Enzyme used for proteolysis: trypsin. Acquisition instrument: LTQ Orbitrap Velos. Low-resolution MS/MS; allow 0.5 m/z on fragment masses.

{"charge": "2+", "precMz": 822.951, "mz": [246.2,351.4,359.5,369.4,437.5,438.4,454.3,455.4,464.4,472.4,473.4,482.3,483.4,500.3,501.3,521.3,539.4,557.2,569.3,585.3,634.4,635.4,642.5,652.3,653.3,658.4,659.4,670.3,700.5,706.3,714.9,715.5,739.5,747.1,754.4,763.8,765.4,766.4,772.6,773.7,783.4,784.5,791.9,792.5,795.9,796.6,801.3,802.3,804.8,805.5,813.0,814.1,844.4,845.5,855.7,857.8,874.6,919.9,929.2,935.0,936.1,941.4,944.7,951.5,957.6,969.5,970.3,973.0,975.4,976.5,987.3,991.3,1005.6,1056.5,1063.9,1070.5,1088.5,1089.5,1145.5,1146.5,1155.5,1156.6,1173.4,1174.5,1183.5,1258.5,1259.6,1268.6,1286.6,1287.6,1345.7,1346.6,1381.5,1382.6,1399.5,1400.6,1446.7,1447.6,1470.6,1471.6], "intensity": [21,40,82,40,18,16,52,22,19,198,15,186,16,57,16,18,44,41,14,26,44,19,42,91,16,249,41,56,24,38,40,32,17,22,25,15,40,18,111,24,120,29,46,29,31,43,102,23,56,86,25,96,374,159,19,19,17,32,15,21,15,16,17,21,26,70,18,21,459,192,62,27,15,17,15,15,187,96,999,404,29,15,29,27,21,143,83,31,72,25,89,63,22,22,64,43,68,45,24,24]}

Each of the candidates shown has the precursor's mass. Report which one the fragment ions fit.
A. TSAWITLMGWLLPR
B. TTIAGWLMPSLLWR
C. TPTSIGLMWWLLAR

Result: C, TPTSIGLMWWLLAR. b and y ions matched to peaks: 3 for A, 4 for B and 21 for C.

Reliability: secure
Fragment annotation: y4-18 454.3, y4-18 isotope 455.4, y4 472.4, y4 isotope 473.4, b5 500.3, b5 isotope 501.3, b6 557.2, b7-18 652.3, b7-18 isotope 653.3, y5 658.4, y5 isotope 659.4, b7 670.3, y13(2+) 772.6, b8-18 783.4, b8-18 isotope 784.5, b8 801.3, b8 isotope 802.3, parent-18(2+) 814.1, y6 844.4, y6 isotope 845.5, b9-18 969.5, y7 975.4, y7 isotope 976.5, b9 987.3, y8 1088.5, y8 isotope 1089.5, y9 1145.5, y9 isotope 1146.5, b10-18 1155.5, b10-18 isotope 1156.6, b10 1173.4, b10 isotope 1174.5, y10 1258.5, y10 isotope 1259.6, b11-18 1268.6, b11 1286.6, b11 isotope 1287.6, y11 1345.7, y11 isotope 1346.6, b12 1399.5, b12 isotope 1400.6, y12 1446.7, y12 isotope 1447.6, b13 1470.6, b13 isotope 1471.6